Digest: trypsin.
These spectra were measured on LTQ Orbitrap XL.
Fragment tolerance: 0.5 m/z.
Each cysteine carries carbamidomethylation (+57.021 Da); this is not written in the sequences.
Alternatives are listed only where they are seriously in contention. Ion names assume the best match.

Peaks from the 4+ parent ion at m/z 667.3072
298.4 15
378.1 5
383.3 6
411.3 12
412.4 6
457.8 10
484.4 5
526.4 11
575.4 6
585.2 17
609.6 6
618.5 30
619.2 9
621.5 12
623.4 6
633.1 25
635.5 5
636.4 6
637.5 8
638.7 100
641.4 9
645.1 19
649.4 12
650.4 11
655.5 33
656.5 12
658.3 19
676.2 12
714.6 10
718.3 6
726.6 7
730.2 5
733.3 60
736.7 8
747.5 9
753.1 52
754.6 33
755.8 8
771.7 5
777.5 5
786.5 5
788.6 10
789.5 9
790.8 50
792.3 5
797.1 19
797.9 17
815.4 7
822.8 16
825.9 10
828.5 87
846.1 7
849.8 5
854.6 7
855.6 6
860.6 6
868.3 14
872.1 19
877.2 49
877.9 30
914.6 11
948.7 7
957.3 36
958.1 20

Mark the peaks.
mz,ion
786.5,y6
618.5,y11++
676.2,y12++ +D
733.3,y13++ +N
797.1,y14++ +Q
877.2,y15++ +C
585.2,y15+++
957.3,y16++ +C
638.7,y16+++
714.6,y18+++ +EV
753.1,y19+++ +D
790.8,y20+++ +I
298.4,b3 +ALL
411.3,b4 +I
526.4,b5 +D
655.5,b6 +E
754.6,b7 +V
914.6,b8 +C
637.5,b6-H2O
726.6,a7
656.5,b6 isotope

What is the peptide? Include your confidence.
1. ALLIDEVCCQNDGPHSALYTMMK 0.99

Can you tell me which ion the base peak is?
The signal at m/z 638.7 is annotated y16+++: the last 16 residues (CCQNDGPHSALYTMMK), charge 3+.